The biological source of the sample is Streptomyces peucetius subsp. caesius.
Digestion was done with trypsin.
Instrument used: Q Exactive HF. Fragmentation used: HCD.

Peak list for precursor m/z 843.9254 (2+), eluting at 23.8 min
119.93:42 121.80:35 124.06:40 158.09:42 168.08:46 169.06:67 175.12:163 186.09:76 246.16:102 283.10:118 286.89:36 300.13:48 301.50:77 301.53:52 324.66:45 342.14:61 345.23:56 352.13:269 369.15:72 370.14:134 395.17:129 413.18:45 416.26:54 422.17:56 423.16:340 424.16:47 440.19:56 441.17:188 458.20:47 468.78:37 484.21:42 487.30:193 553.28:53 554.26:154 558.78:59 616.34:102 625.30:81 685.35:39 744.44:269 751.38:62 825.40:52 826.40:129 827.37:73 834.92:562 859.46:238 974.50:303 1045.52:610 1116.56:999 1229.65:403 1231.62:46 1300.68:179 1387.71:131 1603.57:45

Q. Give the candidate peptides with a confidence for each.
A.
1. QGNSALAADDKEAAVAR (0.99)

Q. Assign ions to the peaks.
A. a2 = 158.09; b2-18 = 168.08; b2-17 = 169.06; y1 = 175.12; b2 = 186.09; y2 = 246.16; b3-17 = 283.10; b3 = 300.13; y3 = 345.23; b4-18 = 369.15; b4-17 = 370.14; y4 = 416.26; b5-18 = 440.19; b5-17 = 441.17; b5 = 458.20; y5 = 487.30; b6-18 = 553.28; b6-17 = 554.26; y11^2 = 558.78; y6 = 616.34; b7-17 = 625.30; y14-18^2 = 685.35; y7 = 744.44; y15^2 = 751.38; precursor-18^2 = 834.92; y8 = 859.46; y9 = 974.50; y10 = 1045.52; y11 = 1116.56; y12 = 1229.65; y13 = 1300.68; y14 = 1387.71

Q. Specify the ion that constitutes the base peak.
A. mz=1116.56; ion=y11; description=the last 11 residues (AADDKEAAVAR), charge 1+

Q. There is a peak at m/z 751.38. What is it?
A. m/z 751.38: y15^2, the last 15 residues (NSALAADDKEAAVAR), charge 2+.